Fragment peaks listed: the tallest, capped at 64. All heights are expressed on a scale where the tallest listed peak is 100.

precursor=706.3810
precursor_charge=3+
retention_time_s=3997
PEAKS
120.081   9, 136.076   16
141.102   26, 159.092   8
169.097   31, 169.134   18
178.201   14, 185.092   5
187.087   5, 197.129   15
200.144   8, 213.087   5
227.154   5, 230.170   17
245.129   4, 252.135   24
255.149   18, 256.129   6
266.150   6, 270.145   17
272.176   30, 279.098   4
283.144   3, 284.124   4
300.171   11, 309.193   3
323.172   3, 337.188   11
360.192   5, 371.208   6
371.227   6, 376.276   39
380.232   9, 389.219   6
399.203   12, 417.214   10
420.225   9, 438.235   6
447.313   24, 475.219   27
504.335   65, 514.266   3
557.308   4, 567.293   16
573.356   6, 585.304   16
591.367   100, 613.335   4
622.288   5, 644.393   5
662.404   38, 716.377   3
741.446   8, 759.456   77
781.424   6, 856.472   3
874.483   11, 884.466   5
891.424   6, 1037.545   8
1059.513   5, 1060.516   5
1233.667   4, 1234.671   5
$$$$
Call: WLPAPATFPVYDPASGAK[+229.1629] (prob. 99%)
Calculated mass: 2116.1196 Da; Mass error: +0.7 ppm; Share of listed intensity explained: 84%; Cleavages seen: 10 of 17; Protein's organism: Mus musculus; Order not fixed by the main ion series: W1-L2, P3-F8, P9-V10
Marked peaks: {"y4": 591.367, "y6": 759.456, "y3": 504.335, "y1": 376.276, "y5": 662.404, "int(PA)": 169.097, "a2": 272.176, "int(PVYD)": 475.219, "int(PA-CO)": 141.102, "int(PAT-H2O)": 252.135, "y2": 447.313, "int(PV-CO)": 169.134, "tag ion": 230.170, "int(PAT)": 270.145, "int(PAPATF)": 585.304, "imm(Y)": 136.076, "int(PV)": 197.129, "int(PAPA)": 337.188, "b2": 300.171, "y7": 874.483, "int(PATF)": 417.214, "imm(F)": 120.081, "y6²⁺": 380.232, "imm(W)": 159.092, "y8": 1037.545, "y6-H2O": 741.446, "int(PAPAT)": 438.235, "y4-H2O": 573.356, "int(PAP)": 266.150, "y6-H2O²⁺": 371.227, "int(PAS)": 256.129, "int(DP)": 213.087, "b8": 884.466, "y5-H2O": 644.393, "int(PVY)": 360.192, "y10 iso1": 1234.671, "int(DP-CO)": 185.092, "int(DPA)": 284.124, "y10": 1233.667, "int(FP)": 245.129, "int(PATFPV)": 613.335, "int(YD)": 279.098, "y7-H2O": 856.472, "int(PATFP)": 514.266}

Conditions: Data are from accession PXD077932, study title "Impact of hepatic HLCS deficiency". Species: Mus musculus. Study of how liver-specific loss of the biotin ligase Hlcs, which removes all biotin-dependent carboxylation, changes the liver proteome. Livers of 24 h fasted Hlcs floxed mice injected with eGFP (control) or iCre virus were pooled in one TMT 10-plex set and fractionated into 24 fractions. Recorded for this sample: run type: fraction series; material: liver; genotype: Hlcs floxed; time: 24 h fasted; tmt mix: eGFP-injected control and iCre-injected Hlcs liver knockout; fraction: 8. Peptides were produced with trypsin as the protease. The instrument in this experiment was Orbitrap Fusion Lumos; ions were fragmented by HCD.